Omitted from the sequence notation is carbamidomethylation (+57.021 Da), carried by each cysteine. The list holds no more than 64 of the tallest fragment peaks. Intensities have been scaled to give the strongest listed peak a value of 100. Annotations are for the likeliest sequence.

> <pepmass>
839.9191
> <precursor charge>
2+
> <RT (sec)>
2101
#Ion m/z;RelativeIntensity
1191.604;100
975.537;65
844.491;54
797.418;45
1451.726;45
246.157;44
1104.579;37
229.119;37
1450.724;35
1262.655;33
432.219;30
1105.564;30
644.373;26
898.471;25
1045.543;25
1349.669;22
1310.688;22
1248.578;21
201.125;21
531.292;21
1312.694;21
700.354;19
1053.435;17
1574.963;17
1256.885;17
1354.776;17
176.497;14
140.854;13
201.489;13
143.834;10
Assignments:
mz,ion
201.125,a2
229.119,b2
246.157,y2
432.219,y4
531.292,y5
644.373,y6
844.491,y8
975.537,y9
1104.579,y10
1191.604,y11
1262.655,y12
1349.669,y13
1450.724,y14
1451.726,y14 iso1
Top hit: VETSASEMSLLVADAR (0.99)
Modifications: none; Molecular formula: C69H119N19O27S; Monoisotopic mass: 1677.8244 Da; Precursor error: -0.4 ppm; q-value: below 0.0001; Protein match: 2',5' RNA ligase family (FEAC_06740, A0A0D8FWA0); Location: 142-157; Organism: Ferrimicrobium acidiphilum

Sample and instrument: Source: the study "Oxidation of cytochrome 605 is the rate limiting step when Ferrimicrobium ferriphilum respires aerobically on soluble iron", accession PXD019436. Source organism: Ferrimicrobium acidiphilum DSM 19497. The sample: strain: DSM 19497; material: cells. Enzymatic digestion was performed using trypsin. Instrument: Orbitrap Fusion, HCD.